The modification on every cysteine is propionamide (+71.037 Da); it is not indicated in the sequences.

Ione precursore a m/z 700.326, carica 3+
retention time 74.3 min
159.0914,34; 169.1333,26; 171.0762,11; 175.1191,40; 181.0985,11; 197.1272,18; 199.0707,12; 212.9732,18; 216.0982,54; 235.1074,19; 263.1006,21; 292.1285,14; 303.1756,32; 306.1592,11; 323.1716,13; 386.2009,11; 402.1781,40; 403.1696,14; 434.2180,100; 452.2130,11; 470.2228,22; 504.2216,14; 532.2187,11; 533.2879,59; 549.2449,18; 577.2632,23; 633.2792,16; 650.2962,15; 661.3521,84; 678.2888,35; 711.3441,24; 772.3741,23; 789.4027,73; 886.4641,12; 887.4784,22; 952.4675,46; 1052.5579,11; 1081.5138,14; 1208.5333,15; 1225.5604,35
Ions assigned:
ion	m/z
Imm-W	159.09
int(PV-CO)	169.13
y1	175.12
int(PV)	197.13
b2-NH3	199.07
b2	216.10
int(YQ)	292.13
y2	303.18
b3	402.18
y3	434.22
int(PVGSE)	470.22
b4-NH3	532.22
y4	533.29
b4	549.24
a5	650.30
y5	661.35
b5	678.29
y12++	711.34
y6-NH3	772.37
y6	789.40
y7	952.47
y8	1081.51
y10-NH3	1208.53
y10	1225.56
Candidate: TNWFEPVGSEYQQVMQR
Certainty: confident, 99%
Formula: C93H135N25O29S
Calculated monoisotopic mass: 2097.9578 Da
Matched intensity: 78%
From protein: Dimethylglycine dehydrogenase (DMGDH, F1MDJ6)
Location: 512-528
Protein's organism: Bos taurus
Residues whose order the peaks leave open: T1-N2, P6-V7, G8-S9

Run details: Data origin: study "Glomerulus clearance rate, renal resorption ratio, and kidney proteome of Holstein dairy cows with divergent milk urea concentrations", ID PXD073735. The biological material was derived from Bos taurus. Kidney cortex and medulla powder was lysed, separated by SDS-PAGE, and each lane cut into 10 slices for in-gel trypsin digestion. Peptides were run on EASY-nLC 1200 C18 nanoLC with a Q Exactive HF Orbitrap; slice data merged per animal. Sample conditions: strain: German Holstein; material: kidney cortex and medulla; medium: total mixed ration, 15% crude protein. The protein sample was treated with trypsin for digestion. The data come from Q Exactive HF.